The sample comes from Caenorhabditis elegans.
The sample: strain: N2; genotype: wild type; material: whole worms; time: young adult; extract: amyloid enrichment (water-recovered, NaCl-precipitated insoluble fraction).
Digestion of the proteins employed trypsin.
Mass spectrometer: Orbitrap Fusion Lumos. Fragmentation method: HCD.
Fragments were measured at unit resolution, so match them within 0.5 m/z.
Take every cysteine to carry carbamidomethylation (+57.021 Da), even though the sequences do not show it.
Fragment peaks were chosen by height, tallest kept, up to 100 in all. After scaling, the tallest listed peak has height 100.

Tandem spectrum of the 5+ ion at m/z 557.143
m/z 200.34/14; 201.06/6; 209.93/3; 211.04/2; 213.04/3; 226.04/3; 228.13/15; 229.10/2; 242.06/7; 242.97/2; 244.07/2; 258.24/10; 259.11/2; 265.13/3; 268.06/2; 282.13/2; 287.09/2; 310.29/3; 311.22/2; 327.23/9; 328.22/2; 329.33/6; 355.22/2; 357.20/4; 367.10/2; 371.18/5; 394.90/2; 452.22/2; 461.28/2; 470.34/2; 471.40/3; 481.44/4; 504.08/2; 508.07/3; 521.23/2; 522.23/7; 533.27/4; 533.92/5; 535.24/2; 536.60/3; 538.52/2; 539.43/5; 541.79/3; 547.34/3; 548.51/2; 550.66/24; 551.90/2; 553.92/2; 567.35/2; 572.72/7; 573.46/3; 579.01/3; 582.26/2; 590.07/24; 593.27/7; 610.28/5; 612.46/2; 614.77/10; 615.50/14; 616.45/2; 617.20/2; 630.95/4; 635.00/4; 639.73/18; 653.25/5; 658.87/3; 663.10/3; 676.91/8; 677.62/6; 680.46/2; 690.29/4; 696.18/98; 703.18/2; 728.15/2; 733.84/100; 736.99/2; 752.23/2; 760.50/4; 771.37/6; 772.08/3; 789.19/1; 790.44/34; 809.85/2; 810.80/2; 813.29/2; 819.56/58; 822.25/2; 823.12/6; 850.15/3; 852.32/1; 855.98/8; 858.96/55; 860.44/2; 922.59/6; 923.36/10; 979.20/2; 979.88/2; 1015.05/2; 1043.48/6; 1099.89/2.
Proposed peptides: {"NLVSGILGAIKPVNKVLYITFPIRR": "99%"}
Modified residues: none | Explained intensity: 59% | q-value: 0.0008 | Protein match: Glutamate dehydrogenase (gdh-1, Q23621) | Protein's organism: Caenorhabditis elegans | Precursor neutral mass: 2780.679 Da | Residues whose order the peaks leave open: N1-L2, A9-I10, K11-V13, N14-K15, L17-R25
Interpreted peaks: 590.07 y9^2+, 639.73 y10^2+, 760.50 y12^2+, 922.59 y15^2+, 615.50 y15^3+, 676.91 y17^3+, 696.18 y18^3+, 733.84 y19^3+, 790.44 y21^3+, 819.56 y22^3+, 228.13 b2, 327.23 b3, 471.40 b5, 858.96 b17^2+ or y14^2+